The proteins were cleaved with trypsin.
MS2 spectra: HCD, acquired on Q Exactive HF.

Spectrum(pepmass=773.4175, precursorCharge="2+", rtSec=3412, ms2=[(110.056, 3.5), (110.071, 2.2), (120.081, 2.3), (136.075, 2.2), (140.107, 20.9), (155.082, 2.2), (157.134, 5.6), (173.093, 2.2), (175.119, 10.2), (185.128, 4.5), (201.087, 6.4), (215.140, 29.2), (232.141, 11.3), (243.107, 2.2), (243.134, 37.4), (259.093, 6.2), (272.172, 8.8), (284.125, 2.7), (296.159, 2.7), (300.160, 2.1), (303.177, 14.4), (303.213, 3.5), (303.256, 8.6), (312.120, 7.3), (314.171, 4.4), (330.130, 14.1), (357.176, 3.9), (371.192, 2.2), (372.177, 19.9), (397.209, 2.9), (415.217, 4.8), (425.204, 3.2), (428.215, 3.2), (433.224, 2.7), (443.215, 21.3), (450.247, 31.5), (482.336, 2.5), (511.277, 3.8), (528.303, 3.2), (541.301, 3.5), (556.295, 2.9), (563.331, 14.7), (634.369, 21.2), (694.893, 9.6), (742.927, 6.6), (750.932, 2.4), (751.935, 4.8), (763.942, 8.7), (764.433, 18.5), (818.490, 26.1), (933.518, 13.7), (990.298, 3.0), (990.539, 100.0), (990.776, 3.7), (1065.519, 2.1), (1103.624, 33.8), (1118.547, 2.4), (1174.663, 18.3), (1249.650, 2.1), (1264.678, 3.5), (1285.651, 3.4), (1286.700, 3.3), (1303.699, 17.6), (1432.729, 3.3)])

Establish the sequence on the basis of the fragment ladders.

At charge 2+, a precursor m/z of 773.4175 gives a neutral mass of 1544.820 Da.

We read the y series from the C-terminus, starting from water plus a proton (19.018):
y1 175.119: +156.101 = R
y2 232.141: +57.022 = G
y3 303.177: +71.036 = A
y4 450.247: +147.070 = F
y5 563.331: +113.084 = L/I
y6 634.369: +71.038 = A
y(n) 818.490: +184.121 = a gap that could be A + L/I
y(n) 933.518: +115.028 = D
y(n) 990.539: +57.021 = G
y(n) 1103.624: +113.085 = L/I
y(n) 1174.663: +71.039 = A
y(n) 1303.699: +129.036 = E
From the last y ion to the whole peptide (MH+): 242.13 = a gap that could be E + L/I, or K + N

b ladder, starting at 1.007 for a proton, read from the N-terminus:
b2 243.134: +242.127 = a gap that could be E + L/I, or K + N
b3 372.177: +129.043 = E
b4 443.215: +71.038 = A
b5 556.295: +113.080 = L/I

These singly charged ions give only part of the sequence: (242.127 Da)EALGD(184.121 Da)ALFAGR. I and L are not distinguished.

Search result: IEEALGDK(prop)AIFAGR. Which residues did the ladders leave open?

- IE: calculated 242.127, observed 242.127
- K(prop): calculated 184.121, observed 184.121
Whole peptide: calculated 1544.820 Da, measured 1544.820.

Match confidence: very likely, 90%
Annotation: y1 = 175.119, y2 = 232.141, y3 = 303.177, y4 = 450.247, y5 = 563.331, y6 = 634.369, y7 = 818.490, y8 = 933.518, y9 = 990.539, y10 = 1103.624, y11 = 1174.663, y12 = 1303.699, b2 = 243.134, b3 = 372.177, b4 = 443.215, b5 = 556.295, y4-NH3 = 433.224, b4-H2O = 425.204, a2 = 215.140, a4 = 415.217, a5 = 528.303, int AL-CO = 157.134, int EA-CO = 173.093, int AL = 185.128, int EA = 201.087, int EE = 259.093, int EAL-H2O = 296.159, int EEA-H2O = 312.120, int EAL = 314.171, int EEA = 330.130, int GDK(prop) = 357.176, int DK(prop)A = 371.192, int GDK(prop)A = 428.215, immonium F = 120.081